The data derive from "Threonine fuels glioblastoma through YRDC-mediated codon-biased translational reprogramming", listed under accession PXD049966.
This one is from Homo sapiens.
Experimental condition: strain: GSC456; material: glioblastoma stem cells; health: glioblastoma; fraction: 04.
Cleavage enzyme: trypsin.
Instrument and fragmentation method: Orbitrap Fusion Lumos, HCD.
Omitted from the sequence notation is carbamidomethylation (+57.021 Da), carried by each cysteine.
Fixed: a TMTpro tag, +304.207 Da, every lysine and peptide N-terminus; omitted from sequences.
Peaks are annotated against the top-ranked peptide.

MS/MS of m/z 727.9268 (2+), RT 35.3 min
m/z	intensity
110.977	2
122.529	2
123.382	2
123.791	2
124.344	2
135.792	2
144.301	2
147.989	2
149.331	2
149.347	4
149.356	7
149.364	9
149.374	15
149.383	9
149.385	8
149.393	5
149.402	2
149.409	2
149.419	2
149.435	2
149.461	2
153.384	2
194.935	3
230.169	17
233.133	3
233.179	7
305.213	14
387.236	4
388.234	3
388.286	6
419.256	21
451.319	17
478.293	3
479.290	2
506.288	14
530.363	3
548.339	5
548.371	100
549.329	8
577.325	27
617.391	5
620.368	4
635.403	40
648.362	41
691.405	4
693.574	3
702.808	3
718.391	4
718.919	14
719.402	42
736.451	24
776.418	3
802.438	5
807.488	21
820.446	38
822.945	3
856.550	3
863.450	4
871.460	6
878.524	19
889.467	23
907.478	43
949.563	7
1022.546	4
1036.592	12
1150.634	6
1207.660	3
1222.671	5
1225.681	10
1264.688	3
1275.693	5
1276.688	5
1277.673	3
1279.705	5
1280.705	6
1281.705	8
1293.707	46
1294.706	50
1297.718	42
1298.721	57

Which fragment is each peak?
451.32 (y1 +K), 548.37 (y2 +P), 635.40 (y3 +S), 736.45 (y4 +T), 807.49 (y5 +A), 878.52 (y6 +A), 949.56 (y7 +A), 1036.59 (y8 +S), 419.26 (b1 +N), 506.29 (b2 +S), 577.33 (b3 +A), 648.36 (b4 +A), 719.40 (b5 +A), 820.45 (b6 +T), 907.48 (b7 +S), 530.36 (y2-H2O), 617.39 (y3-H2O), 802.44 (b6-H2O), 889.47 (b7-H2O), 478.29 (a2), 549.33 (a3), 620.37 (a4), 691.41 (a5), 718.92 (prec-H2O^2), 305.21 (tag ion)

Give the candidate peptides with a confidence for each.
NSAAATSPK [firm, 99%]

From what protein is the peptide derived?
Calcium/calmodulin-dependent protein kinase type II subunit beta (CAMK2B, Q13554), residues 361 to 369.

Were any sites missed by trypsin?
No site was missed.